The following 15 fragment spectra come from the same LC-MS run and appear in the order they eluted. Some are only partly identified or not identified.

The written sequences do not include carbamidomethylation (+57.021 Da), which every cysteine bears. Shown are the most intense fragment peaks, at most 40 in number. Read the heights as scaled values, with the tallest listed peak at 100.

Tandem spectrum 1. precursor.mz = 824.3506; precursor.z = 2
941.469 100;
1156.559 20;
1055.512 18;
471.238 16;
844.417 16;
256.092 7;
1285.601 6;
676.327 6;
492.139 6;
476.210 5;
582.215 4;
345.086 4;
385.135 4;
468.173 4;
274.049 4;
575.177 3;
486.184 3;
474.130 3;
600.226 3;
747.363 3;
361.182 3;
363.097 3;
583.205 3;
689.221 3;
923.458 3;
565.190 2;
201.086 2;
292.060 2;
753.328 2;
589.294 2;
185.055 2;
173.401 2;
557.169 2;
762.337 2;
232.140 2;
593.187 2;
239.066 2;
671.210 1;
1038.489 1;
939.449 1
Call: no reliable match

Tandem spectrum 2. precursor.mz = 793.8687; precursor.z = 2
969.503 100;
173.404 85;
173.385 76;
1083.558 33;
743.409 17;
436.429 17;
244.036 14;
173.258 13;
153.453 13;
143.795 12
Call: ADTSENPEPSLAEAR, probability 0.60
Peak identities:
y7: 743.409
y9: 969.503
y10: 1083.558

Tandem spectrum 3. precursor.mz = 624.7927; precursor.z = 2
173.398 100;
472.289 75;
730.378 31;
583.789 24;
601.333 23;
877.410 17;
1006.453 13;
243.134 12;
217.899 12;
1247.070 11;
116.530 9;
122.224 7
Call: ELEM[+15.9949]EEPSLR, probability 0.99
Chemical formula: C51H85N13O21S | Calculated monoisotopic mass: 1247.5704 Da | Precursor error: +0.4 ppm | From protein: 50S ribosomal protein L25 (rplY, A0A0D8FUX0) | Protein's organism: Ferrimicrobium acidiphilum
Peak identities:
b2: 243.134
y4: 472.289
y5: 601.333
y6: 730.378
y7: 877.410
y8: 1006.453

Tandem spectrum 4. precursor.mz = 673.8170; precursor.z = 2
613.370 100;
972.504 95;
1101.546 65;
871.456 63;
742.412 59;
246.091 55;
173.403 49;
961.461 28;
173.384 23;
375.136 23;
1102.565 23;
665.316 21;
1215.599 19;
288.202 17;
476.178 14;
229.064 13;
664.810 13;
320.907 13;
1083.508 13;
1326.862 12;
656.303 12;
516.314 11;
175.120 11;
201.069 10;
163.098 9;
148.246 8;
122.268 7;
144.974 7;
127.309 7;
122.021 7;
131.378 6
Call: MNETEQ[+0.9840]PVEIR, probability 0.99
Chemical formula: C55H91N15O22S | Calculated monoisotopic mass: 1345.6184 Da | Precursor error: +0.8 ppm | From protein: Uncharacterized protein (FEAC_18700, A0A0D8FTE0) | Protein's organism: Ferrimicrobium acidiphilum
Peak identities:
y1: 175.120
b2-NH3: 229.064
b2: 246.091
y2: 288.202
b3: 375.136
b4: 476.178
y4: 516.314
y5: 613.370
p-H2O 2+: 664.810
p-NH3 2+: 665.316
y6: 742.412
y7: 871.456
y8: 972.504
y9: 1101.546
y10: 1215.599

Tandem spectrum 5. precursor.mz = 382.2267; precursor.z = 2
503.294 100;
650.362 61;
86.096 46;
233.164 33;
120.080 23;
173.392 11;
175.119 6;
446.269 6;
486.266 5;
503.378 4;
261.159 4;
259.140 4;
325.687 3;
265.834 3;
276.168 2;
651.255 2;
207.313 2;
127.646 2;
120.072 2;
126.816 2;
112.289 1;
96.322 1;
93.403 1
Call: IFGGITR, probability 0.99
Chemical formula: C35H58N10O9 | Calculated monoisotopic mass: 762.4388 Da | Precursor error: +0.0 ppm | From protein: Succinate--CoA ligase [ADP-forming] subunit beta (sucC, A0A0D8FTE7) | Protein's organism: Ferrimicrobium acidiphilum
Peak identities:
imm. L/I: 86.096
imm. F: 120.080
y1: 175.119
a2: 233.164
y2-NH3: 259.140
b2: 261.159
y2: 276.168
y6 2+: 325.687
y4: 446.269
y5-NH3: 486.266
y5: 503.294
y6: 650.362

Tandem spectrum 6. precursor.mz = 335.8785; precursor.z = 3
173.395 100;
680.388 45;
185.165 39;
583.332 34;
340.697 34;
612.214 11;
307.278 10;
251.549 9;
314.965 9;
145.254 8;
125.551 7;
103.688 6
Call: LVIPGTHIR, probability 0.80
Peak identities:
a2: 185.165
y6 2+: 340.697
y5: 583.332
y6: 680.388

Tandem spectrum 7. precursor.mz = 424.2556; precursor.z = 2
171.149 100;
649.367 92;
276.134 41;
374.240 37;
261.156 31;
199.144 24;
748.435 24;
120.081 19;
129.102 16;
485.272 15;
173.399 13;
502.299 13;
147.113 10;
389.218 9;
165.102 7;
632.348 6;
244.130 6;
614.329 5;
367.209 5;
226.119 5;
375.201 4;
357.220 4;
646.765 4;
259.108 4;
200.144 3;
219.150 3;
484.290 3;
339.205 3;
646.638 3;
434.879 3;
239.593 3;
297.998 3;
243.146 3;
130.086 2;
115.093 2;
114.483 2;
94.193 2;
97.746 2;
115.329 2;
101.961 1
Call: VVFQLNK, probability 0.99
Chemical formula: C40H66N10O10 | Calculated monoisotopic mass: 846.4963 Da | Precursor error: +0.4 ppm | From protein: Periplasmic oligopeptide-binding protein (oppA, A0A0D8FXN5) | Protein's organism: Ferrimicrobium acidiphilum
Peak identities:
imm. F: 120.081
y1-H2O: 129.102
y1-NH3: 130.086
y1: 147.113
a2: 171.149
b2: 199.144
y2-H2O: 243.146
y2-NH3: 244.130
y2: 261.156
FQ internal: 276.134
y3: 374.240
VFQ internal: 375.201
FQL internal: 389.218
y4-H2O: 484.290
y4-NH3: 485.272
y4: 502.299
y5: 649.367
y6: 748.435

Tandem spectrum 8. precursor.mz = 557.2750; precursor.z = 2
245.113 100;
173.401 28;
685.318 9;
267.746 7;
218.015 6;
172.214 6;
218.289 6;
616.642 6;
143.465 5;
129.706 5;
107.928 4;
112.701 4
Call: QALEGGELAPE, probability 0.60
Peak identities:
y2: 245.113
b7: 685.318

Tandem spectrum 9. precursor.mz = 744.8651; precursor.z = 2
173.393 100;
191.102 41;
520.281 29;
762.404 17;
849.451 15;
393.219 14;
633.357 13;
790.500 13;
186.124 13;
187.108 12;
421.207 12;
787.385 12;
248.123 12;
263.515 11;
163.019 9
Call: LSGYVLESFSSQTA, probability 0.90
Chemical formula: C66H101N15O24 | Calculated monoisotopic mass: 1487.7144 Da | Precursor error: +0.8 ppm | From protein: Bacterial extracellular solute-binding protein (FEAC_02050, A0A0D8FX36) | Protein's organism: Ferrimicrobium acidiphilum
Peak identities:
y2: 191.102
b4: 421.207
b5: 520.281
b6: 633.357
b7: 762.404
b8: 849.451

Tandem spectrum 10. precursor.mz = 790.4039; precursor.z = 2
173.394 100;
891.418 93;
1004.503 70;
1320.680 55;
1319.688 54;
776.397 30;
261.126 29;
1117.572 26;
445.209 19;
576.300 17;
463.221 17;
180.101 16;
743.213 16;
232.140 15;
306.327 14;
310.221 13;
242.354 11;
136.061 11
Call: IM[+15.9949]TTLLN[+0.9840]GLATSN[+0.9840]GR, probability 0.90
Chemical formula: C65H114N18O25S | Calculated monoisotopic mass: 1578.7923 Da | Precursor error: +0.6 ppm | From protein: Beta-ketoadipyl-CoA thiolase (pcaF2, A0A0D8FSY7) | Protein's organism: Ferrimicrobium acidiphilum
Peak identities:
y2: 232.140
b2: 261.126
b4-H2O: 445.209
b4: 463.221
b5: 576.300
y8: 776.397
y9: 891.418
y10: 1004.503
y11: 1117.572
y13: 1319.688

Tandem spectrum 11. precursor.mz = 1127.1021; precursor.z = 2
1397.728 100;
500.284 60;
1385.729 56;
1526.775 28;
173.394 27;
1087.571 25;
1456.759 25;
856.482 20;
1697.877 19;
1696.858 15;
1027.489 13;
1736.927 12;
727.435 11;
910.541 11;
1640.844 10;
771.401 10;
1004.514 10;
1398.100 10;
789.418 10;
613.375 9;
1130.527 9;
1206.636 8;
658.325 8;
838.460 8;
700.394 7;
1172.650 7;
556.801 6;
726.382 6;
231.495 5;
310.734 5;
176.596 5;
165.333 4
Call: VLSGSLGLEPQ[+0.9840]SSSPLSIPIDR, probability 0.80
Peak identities:
y4: 500.284
y5: 613.375
y6: 700.394
b8: 727.435
b9-H2O: 838.460
b9: 856.482
y8: 910.541
y13: 1397.728
y14: 1526.775
b17: 1640.844
y16: 1696.858
b18-NH3: 1736.927

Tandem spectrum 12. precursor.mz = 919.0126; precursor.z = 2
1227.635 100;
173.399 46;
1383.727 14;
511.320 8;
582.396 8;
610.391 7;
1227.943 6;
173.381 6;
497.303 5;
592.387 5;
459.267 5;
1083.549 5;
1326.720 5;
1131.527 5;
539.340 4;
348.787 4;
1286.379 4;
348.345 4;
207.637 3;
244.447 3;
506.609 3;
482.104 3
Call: AVLGLGVPQ[+0.9840]ATAIADAAAAR, probability 0.50
Peak identities:
y5: 459.267
b6: 511.320
a7: 582.396
b7-H2O: 592.387
b7: 610.391
y13: 1227.635
y14: 1326.720
y15: 1383.727

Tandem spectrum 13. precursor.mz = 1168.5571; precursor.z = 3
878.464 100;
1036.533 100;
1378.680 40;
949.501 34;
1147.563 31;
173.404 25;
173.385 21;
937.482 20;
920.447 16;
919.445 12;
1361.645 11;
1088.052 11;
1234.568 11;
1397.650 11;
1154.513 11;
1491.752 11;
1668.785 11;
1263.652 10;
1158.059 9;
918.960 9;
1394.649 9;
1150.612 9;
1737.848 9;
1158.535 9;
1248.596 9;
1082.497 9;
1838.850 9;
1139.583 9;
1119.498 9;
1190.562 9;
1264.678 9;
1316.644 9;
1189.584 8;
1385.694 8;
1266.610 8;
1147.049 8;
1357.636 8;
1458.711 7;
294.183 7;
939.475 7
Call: YFSNANSLNAALQSGQ[+0.9840]VN[+0.9840]MIDNLSAPSDATLFK, probability 0.40; alternatively YFSNANSLNAALQ[+0.9840]SGQVN[+0.9840]MIDNLSAPSDATLFK, probability 0.25
The fragments leave the site open.
Peak identities for the first candidate:
y2: 294.183
y8: 878.464
y17 2+: 918.960
y9: 949.501
y10: 1036.533
b10: 1082.497
b12-H2O: 1248.596
y12: 1263.652
b12: 1266.610
y13-NH3: 1361.645
y13: 1378.680
b13: 1394.649
y14: 1491.752
y16: 1737.848

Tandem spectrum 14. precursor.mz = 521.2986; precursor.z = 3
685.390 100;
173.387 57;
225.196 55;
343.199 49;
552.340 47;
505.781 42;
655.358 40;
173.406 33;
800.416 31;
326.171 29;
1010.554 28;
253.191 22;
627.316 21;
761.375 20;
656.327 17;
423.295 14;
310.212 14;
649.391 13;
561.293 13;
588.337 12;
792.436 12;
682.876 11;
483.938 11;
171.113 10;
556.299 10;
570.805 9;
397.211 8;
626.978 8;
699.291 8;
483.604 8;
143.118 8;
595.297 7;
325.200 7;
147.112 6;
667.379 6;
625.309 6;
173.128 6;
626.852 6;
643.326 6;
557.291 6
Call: [+26.0157]-LLGLEPIDPPKSEK, probability 0.85
Calculated monoisotopic mass: 1560.8763 Da | Precursor error: -1.5 ppm | From protein: Cytochrome c oxidase subunit 1 (ctaD2, A0A0D8FS82) | Protein's organism: Ferrimicrobium acidiphilum
Peak identities:
LG-CO internal: 143.118
y1: 147.112
LG internal: 171.113
a2: 225.196
b2: 253.191
b3: 310.212
PID internal: 326.171
y6 2+: 343.199
GLEP internal: 397.211
b4: 423.295
y9 2+: 505.781
b5: 552.340
y10-H2O 2+: 561.293
y5: 588.337
y11 2+: 626.852
b6: 649.391
y12 2+: 655.358
y6-H2O: 667.379
y6: 685.390
y7: 800.416
y9: 1010.554

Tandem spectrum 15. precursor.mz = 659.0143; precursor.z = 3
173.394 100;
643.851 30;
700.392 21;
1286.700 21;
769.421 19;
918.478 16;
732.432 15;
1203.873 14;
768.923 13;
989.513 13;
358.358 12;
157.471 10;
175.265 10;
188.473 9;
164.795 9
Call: GYAFHLPTVADAGKIEASK, probability 0.90
Chemical formula: C90H139N23O27 | Calculated monoisotopic mass: 1974.0211 Da | Precursor error: -0.0 ppm | From protein: Uncharacterized protein (FEAC_09450, A0A0D8FVC6) | Protein's organism: Ferrimicrobium acidiphilum
Peak identities:
y13 2+: 643.851
y14 2+: 700.392
y7: 732.432
y15 2+: 768.923
y15 2+ 13C: 769.421
y9: 918.478
y10: 989.513
y13: 1286.700

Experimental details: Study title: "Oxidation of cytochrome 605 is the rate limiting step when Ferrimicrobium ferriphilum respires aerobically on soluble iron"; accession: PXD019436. Species: Ferrimicrobium acidiphilum DSM 19497. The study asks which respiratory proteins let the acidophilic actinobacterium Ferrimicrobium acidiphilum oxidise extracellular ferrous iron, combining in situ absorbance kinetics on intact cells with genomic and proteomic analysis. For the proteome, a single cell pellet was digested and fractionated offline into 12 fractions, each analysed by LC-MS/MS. Experimental condition: run type: fraction series; strain: DSM 19497; material: cells; fraction: basic reverse phase fraction 12. The proteins were cleaved with trypsin. The peptide ions were fragmented by HCD; the mass spectrometer was Orbitrap Fusion.